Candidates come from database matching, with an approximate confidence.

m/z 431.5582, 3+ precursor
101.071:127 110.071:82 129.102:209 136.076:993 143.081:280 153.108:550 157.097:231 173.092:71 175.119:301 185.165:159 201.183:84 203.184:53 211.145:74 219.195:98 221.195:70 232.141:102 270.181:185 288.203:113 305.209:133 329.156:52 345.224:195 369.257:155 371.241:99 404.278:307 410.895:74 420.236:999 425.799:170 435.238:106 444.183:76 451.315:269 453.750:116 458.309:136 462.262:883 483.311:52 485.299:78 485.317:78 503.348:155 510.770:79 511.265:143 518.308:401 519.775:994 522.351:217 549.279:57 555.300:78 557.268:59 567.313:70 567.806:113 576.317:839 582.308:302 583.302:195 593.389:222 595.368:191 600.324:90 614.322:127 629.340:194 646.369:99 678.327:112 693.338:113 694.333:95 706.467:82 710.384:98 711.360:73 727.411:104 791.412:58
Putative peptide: [iTRAQ8plex]-DYQFM[Oxidation]LR
Probability correct: 99%
Elemental formula: C51[13C]7H89N14[15N]O16S
Calculated monoisotopic mass: 1291.6538 Da
Intensity explained: 30%
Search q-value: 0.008
Protein match: assimilatory sulfite reductase (ferredoxin) (PHATRDRAFT_24374, B7FRM6)
Taxon: Phaeodactylum tricornutum
Residues whose order the peaks leave open: none
Assigned peaks:
101.071 127 imm(Q)
110.071 82 ?
129.102 209 ?
136.076 993 imm(Y)
143.081 280 ?
153.108 550 ?
157.097 231 ?
173.092 71 ?
175.119 301 y(1)
185.165 159 ?
201.183 84 ?
203.184 53 ?
211.145 74 ?
219.195 98 ?
221.195 70 ?
232.141 102 ?
270.181 185 ?
288.203 113 y(2)
305.209 133 ?
329.156 52 ?
345.224 195 ?
369.257 155 ?
371.241 99 y(3)-64
404.278 307 ?
410.895 74 ?
420.236 999 b(1)
425.799 170 ?
435.238 106 y(3)
444.183 76 ?
451.315 269 ?
453.750 116 ?
458.309 136 ?
462.262 883 ?
483.311 52 ?
485.299 78 ?
485.317 78 ?
503.348 155 ?
510.770 79 ?
511.265 143 ?
518.308 401 y(4)-64
519.775 994 ?
522.351 217 ?
549.279 57 ?
555.300 78 ?
557.268 59 ?
567.313 70 ?
567.806 113 ?
576.317 839 ?
582.308 302 y(4)
583.302 195 b(2)
593.389 222 ?
595.368 191 ?
600.324 90 ?
614.322 127 ?
629.340 194 ?
646.369 99 y(5)-64
678.327 112 ?
693.338 113 ?
694.333 95 b(3)-17
706.467 82 ?
710.384 98 ?
711.360 73 b(3)
727.411 104 ?
791.412 58 ?

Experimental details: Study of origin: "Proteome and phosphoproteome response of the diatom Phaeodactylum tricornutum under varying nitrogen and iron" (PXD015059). Organism: Phaeodactylum tricornutum. Experimental condition: material: cells. Proteins were digested with trypsin. What were the spectra measured on? LTQ Orbitrap Velos.